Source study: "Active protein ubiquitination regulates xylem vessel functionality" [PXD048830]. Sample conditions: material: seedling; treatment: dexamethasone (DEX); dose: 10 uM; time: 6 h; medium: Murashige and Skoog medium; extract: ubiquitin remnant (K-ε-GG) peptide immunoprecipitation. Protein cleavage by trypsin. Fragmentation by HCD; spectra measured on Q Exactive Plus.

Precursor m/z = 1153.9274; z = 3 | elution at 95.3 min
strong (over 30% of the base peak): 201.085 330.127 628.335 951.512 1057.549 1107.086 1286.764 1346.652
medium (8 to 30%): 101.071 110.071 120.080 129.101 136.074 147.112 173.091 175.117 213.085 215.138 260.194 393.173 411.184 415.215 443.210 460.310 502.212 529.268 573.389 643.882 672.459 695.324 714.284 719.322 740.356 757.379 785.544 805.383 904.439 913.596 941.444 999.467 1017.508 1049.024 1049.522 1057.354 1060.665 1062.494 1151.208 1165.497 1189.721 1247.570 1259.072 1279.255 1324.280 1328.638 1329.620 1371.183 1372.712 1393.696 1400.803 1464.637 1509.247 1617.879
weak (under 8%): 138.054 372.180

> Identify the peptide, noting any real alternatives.
AEEIFEK[GG]TGQVPDPTSTDNPEFQIVLSIIK, 0.99

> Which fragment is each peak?
101.071: immonium Q
120.080: immonium F
129.101: y1-H2O
147.112: y1
173.091: a2
201.085: b2
213.085: internal PD
260.194: y2
330.127: b3
411.184: internal PDPT
415.215: a4
443.210: b4
460.310: y4
502.212: internal PTSTD
529.268: internal K[GG]TGQ
573.389: y5
643.882: y11^2+
672.459: y6
719.322: b6
785.544: y7
913.596: y8
951.512: y17^2+
1049.024: y19-NH3^2+
1049.522: y19-NH3^2+ isotope
1057.549: y19^2+
1060.665: y9
1062.494: b8
1107.086: y20^2+
1189.721: y10
1247.570: b10
1286.764: y11
1328.638: b11-H2O
1329.620: b11-NH3
1346.652: b11
1371.183: y24^2+
1400.803: y12
1509.247: y26^2+

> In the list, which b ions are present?
b2, b3, b4, b6, b8, b10 and b11.

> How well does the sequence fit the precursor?
The deviation from the calculated m/z of 1153.9225 is +4.2 ppm.